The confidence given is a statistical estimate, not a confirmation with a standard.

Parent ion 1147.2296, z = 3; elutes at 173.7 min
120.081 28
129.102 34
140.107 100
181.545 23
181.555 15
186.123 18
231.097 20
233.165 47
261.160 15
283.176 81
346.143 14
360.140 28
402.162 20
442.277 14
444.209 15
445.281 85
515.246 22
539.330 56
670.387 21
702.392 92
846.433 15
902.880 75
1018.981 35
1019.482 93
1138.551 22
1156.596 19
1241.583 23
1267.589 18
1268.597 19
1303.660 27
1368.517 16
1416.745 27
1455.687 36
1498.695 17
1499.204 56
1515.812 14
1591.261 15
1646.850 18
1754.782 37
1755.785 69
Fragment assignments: 442.277 y4; 539.330 y5; 702.392 y6; 1138.551 y10; 1267.589 y11; 1754.782 y15; 1018.981 y18^2; 261.160 b2; 445.281 b3; 846.433 b8; 1156.596 b11-NH3; 233.165 a2; 283.176 int(PGK); 346.143 int(VDM); 444.209 int(K[+56.0262]SGD); 120.081 F immonium; 1268.597 y11 iso1; 1755.785 y15 iso1
Rank 1: FLK[+56.0262]SGDAAIVDMVPGKPMC[+57.0215]VESFSDYPPLGR
How sure: toss-up

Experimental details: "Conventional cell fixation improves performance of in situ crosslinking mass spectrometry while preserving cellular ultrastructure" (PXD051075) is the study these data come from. Species listed for the study: Escherichia coli and Homo sapiens. Recorded for this sample: strain: A549; material: cells; treatment: 4% formaldehyde fixation; dose: 1 mM labeling reagent; time: 30 min labeling; medium: Ham's F-12K with 10% FBS. Proteolysis was carried out with trypsin. Spectra were recorded on Orbitrap Eclipse using HCD fragmentation.